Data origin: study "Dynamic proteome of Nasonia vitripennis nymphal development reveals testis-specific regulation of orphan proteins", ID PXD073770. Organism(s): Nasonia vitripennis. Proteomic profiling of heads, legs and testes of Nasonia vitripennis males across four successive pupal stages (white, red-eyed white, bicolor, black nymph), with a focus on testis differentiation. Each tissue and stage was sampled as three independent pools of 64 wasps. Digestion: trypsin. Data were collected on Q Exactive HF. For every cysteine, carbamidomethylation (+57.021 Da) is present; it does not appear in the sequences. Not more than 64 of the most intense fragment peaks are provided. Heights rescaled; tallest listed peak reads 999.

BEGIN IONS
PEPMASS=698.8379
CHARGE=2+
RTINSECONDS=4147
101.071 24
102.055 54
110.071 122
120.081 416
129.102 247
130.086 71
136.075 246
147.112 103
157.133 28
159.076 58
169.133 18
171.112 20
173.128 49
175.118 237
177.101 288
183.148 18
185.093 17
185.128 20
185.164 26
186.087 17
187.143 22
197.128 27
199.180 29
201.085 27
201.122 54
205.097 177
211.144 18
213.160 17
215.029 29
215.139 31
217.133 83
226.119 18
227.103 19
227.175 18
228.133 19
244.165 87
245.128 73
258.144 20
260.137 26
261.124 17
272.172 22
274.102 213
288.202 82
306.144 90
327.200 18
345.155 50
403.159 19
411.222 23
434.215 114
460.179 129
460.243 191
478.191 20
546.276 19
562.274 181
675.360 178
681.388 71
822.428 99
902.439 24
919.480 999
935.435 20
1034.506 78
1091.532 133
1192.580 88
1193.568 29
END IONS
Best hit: GFTGDPFLQCVR 0.99
Mods: only the fixed ones | Molecular formula: C62H93N17O18S | Theoretical neutral mass: 1395.6605 Da | Error: +0.5 ppm | Cleavages seen: 9 of 11 | Taxon: Nasonia vitripennis
Fragment annotation: 101.071 immonium Q; 120.081 immonium F; 159.076 int(TG); 175.118 y1; 177.101 a2; 205.097 b2; 217.133 int(PF-CO); 245.128 int(PF); 274.102 int(TGD); 306.144 b3; 345.155 b4-H2O; 434.215 y3; 460.179 b5-H2O; 460.243 y7^2; 478.191 b5; 562.274 y4; 675.360 y5; 822.428 y6; 919.480 y7; 1034.506 y8; 1091.532 y9; 1192.580 y10